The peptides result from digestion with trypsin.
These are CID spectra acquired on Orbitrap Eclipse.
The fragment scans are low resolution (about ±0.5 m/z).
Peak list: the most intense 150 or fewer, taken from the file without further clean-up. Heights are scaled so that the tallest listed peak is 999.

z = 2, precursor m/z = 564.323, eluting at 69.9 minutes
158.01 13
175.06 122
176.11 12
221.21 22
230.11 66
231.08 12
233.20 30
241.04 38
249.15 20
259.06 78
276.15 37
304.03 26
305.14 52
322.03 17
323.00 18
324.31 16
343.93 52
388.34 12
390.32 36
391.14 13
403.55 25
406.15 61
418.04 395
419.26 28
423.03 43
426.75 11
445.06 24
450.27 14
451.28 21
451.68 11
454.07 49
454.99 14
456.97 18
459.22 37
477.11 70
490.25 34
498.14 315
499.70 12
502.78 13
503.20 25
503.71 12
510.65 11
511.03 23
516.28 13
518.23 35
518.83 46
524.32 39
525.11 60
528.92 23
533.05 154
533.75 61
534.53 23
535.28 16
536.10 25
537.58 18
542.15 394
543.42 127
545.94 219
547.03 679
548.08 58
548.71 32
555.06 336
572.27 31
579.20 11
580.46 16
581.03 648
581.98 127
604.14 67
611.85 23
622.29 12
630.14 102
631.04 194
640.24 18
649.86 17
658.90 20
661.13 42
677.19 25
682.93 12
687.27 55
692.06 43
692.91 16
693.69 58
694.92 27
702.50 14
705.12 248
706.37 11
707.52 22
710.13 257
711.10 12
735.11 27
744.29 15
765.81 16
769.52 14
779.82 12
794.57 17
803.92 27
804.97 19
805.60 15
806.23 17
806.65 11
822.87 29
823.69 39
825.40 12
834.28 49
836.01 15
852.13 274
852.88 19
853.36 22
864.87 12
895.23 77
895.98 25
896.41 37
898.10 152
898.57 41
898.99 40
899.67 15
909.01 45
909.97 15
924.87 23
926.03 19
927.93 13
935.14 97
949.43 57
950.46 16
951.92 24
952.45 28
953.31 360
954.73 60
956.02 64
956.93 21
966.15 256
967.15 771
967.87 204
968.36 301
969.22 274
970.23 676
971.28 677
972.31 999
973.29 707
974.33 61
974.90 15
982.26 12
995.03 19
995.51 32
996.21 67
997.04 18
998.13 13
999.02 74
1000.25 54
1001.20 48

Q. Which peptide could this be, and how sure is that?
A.
1. [TMTpro]-LEGTFTR | 99%

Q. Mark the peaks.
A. 175.06 = y1 | 418.04 = b1 | 423.03 = y3 | 547.03 = b2 | 548.08 = b2 isotope | 555.06 = prec-H2O^2+ | 581.03 = y5 | 581.98 = y5 isotope | 604.14 = b3 | 677.19 = a4 | 692.06 = y6-H2O | 692.91 = y6-H2O isotope | 705.12 = b4 | 710.13 = y6 | 711.10 = y6 isotope | 834.28 = b5-H2O | 852.13 = b5 | 935.14 = b6-H2O | 953.31 = b6

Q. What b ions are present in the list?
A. b1, b2, b3, b4, b5 and b6.